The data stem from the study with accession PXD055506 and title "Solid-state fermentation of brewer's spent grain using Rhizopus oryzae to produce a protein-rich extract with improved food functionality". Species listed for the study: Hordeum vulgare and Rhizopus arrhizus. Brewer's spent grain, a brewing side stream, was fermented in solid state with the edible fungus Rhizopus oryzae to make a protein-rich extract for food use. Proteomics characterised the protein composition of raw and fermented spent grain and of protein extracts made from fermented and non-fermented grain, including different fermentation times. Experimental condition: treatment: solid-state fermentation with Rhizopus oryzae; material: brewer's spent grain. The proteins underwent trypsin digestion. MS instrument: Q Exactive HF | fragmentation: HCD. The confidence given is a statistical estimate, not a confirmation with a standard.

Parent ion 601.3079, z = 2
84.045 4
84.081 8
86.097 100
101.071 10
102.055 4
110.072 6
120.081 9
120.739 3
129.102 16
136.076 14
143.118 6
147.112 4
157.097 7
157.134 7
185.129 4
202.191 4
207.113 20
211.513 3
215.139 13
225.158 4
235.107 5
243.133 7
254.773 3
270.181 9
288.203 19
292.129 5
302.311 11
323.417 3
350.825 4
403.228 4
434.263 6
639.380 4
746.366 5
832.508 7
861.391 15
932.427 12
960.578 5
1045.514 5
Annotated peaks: 86.10 = imm. L/I, 288.20 = y2, 129.10 = a2, 861.39 = y7, 932.43 = y8, 270.18 = b3, 157.10 = b2, 157.13 = internal LA-CO, 1045.51 = y9, 746.37 = y6, 185.13 = internal LA, 84.05 = imm. E-H2O, 102.06 = imm. E, 403.23 = y3
Possible sequences:
#1 GVLADEVDDIR 0.99
Chemical formula: C50H84N14O20 | Calculated mass: 1200.5986 Da | Precursor mass error: +2.2 ppm | Intensity explained: 56% | Specificity: one end was not made by the enzyme | Order not fixed by the main ion series: G1-V2, E6-D8, I10-R11